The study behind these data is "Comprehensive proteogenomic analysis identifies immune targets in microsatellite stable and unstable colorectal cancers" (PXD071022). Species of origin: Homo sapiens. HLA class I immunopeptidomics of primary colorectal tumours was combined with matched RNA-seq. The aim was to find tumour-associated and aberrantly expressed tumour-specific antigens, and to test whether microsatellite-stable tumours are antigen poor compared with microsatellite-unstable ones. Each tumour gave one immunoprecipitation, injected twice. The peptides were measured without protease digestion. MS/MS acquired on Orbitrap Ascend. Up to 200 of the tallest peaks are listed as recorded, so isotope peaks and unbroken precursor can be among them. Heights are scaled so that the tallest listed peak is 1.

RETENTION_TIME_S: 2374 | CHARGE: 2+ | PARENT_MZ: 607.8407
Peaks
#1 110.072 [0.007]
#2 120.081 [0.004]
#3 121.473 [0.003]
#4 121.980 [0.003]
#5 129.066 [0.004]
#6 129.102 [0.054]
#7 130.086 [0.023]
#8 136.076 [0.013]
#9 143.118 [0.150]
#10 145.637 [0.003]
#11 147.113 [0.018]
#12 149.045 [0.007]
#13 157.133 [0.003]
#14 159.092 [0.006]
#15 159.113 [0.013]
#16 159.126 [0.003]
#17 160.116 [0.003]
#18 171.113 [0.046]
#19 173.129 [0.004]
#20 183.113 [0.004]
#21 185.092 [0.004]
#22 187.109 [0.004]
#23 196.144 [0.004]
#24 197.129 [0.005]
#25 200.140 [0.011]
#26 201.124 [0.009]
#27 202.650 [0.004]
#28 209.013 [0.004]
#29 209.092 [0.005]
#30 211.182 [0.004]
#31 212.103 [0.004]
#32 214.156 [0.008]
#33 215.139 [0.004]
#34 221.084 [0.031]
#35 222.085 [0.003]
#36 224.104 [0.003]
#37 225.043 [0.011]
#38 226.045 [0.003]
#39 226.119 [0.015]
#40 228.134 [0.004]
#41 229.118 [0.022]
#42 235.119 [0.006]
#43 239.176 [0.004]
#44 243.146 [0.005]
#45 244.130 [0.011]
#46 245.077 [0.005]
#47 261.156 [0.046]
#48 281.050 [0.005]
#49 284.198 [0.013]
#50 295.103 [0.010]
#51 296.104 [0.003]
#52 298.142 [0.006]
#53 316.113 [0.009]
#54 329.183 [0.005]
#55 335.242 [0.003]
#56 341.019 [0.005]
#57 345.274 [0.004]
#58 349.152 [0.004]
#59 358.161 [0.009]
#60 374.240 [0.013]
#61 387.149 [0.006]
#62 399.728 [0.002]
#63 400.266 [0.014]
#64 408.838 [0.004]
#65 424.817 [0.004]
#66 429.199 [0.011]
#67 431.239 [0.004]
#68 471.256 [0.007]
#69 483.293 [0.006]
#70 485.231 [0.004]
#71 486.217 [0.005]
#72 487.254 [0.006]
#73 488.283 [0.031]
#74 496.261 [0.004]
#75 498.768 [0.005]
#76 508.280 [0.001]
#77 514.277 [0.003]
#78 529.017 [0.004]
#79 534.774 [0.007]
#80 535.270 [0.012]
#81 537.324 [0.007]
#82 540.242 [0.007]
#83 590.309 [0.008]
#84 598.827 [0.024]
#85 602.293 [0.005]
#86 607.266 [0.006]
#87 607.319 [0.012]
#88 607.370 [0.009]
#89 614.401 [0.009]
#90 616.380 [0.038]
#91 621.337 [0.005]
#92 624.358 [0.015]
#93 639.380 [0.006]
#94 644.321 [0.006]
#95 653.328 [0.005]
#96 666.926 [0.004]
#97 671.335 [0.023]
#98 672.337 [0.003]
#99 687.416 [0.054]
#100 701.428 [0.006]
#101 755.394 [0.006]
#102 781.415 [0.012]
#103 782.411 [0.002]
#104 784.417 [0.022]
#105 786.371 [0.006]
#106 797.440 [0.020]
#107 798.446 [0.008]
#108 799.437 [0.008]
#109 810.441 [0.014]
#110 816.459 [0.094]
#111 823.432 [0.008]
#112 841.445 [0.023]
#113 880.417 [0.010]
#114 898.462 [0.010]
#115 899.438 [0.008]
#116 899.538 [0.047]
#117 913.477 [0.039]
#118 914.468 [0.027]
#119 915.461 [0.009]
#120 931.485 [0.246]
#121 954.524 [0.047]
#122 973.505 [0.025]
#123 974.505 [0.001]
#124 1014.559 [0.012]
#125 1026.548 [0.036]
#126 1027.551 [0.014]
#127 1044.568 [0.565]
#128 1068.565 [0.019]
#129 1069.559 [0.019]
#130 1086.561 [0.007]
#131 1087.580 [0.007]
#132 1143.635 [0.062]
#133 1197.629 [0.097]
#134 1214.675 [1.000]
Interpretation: AVLDEAKNINK (firm)
Elemental formula: C52H91N15O18; Monoisotopic mass: 1213.6667 Da; Precursor error: +0.2 ppm; Backbone bonds with an ion: 10 of 10; Order not fixed by the main ion series: none
Assignments: 129.102 [y1-H2O], 130.086 [y1-NH3], 143.118 [a2], 147.113 [y1], 171.113 [b2], 200.140 [int AK], 201.124 [int LD-CO], 228.134 [int NI], 229.118 [int LD], 243.146 [y2-H2O], 244.130 [y2-NH3], 245.077 [int DE], 261.156 [y2], 284.198 [b3], 316.113 [int DEA], 329.183 [int EAK], 358.161 [int LDE], 374.240 [y3], 399.728 [y7-H2O^2], 429.199 [int LDEA], 471.256 [y4-NH3], 488.283 [y4], 514.277 [y9-NH3^2], 616.380 [y5], 687.416 [y6], 799.437 [y7-NH3], 816.459 [y7], 823.432 [b8-H2O], 841.445 [b8], 913.477 [y8-H2O], 931.485 [y8], 954.524 [b9], 1044.568 [y9], 1068.565 [b10], 1143.635 [y10], 1214.675 [precursor]